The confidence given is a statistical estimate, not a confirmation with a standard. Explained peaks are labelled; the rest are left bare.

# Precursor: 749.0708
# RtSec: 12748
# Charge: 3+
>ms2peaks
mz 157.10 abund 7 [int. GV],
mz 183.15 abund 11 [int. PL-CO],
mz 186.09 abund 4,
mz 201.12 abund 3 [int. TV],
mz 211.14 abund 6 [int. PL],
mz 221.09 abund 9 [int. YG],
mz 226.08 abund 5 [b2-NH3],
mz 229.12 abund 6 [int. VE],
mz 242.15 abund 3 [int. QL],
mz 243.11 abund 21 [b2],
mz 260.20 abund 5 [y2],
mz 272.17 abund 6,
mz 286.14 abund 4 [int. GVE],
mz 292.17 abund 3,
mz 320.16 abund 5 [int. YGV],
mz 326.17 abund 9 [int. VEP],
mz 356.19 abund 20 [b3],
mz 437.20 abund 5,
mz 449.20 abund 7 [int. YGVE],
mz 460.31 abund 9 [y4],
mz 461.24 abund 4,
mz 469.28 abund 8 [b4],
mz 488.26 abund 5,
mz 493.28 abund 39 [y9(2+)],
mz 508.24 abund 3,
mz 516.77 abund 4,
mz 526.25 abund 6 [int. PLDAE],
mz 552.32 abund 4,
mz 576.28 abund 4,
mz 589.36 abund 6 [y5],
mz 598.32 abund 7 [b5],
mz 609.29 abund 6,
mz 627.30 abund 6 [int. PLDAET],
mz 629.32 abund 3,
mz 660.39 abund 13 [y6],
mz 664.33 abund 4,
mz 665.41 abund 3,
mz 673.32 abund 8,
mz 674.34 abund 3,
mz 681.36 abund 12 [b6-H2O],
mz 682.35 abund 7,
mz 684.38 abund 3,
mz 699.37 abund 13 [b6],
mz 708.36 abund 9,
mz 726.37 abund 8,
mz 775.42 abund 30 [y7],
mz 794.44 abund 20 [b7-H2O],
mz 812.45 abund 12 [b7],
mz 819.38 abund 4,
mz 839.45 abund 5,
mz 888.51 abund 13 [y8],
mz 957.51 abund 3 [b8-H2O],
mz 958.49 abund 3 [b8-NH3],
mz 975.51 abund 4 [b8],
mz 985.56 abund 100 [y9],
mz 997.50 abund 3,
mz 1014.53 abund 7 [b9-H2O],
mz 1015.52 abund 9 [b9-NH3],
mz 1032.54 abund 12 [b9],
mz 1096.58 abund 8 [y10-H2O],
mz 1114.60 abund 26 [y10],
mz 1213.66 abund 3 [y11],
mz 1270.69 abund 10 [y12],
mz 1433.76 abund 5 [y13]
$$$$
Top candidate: NQLLETIYGVEPLDAETVIK - 99%
Mods: none
Elemental formula: C101H165N23O34
Monoisotopic mass: 2244.1889 Da
Matched intensity: 83%
Backbone bonds with an ion: 16 of 19
Order not fixed by the main ion series: N1-Q2, T17-V18, I19-K20

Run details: Sample details: organism: Synechococcus; treatment: cyanophage infection. The peptides result from digestion with trypsin. MS instrument: Q Exactive | fragmentation: HCD.